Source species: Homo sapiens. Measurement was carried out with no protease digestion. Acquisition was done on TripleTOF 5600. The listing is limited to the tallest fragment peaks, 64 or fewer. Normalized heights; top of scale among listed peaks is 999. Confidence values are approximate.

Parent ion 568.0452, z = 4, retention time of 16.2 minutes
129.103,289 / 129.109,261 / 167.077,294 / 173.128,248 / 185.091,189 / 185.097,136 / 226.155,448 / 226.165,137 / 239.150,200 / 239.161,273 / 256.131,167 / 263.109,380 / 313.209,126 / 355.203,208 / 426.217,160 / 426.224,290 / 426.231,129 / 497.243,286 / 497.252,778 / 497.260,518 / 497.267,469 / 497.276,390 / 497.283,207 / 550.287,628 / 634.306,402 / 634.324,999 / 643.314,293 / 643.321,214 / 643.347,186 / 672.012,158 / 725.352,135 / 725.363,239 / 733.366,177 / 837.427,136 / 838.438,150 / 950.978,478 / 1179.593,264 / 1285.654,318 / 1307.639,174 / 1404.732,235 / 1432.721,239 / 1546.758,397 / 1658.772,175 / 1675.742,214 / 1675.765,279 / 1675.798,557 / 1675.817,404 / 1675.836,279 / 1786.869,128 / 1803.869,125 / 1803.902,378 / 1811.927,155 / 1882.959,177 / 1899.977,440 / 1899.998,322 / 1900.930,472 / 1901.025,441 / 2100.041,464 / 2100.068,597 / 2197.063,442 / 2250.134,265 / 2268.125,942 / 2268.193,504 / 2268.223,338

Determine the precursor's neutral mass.
2268.152 Da = 4 × (m/z − 1.00728).

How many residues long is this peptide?
Length: 20 residues.

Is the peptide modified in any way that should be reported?
Modifications to report: none.

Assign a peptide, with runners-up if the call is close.
1. APSIPKENFSCLTRLDHNRA (very strong)

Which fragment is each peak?
256.131 b3; 355.203 internal PKE; 497.260 y4; 550.287 y19^4+; 634.324 y16^3+; 643.321 y11^2+; 672.012 y17^3+; 725.363 y6; 733.366 y19^3+; 837.427 b8; 950.978 y16^2+; 1285.654 y11; 1432.721 y12; 1546.758 y13; 1658.772 y14-NH3; 1675.798 y14; 1786.869 y15-NH3; 1803.902 y15; 1882.959 y16-H2O; 1900.930 y16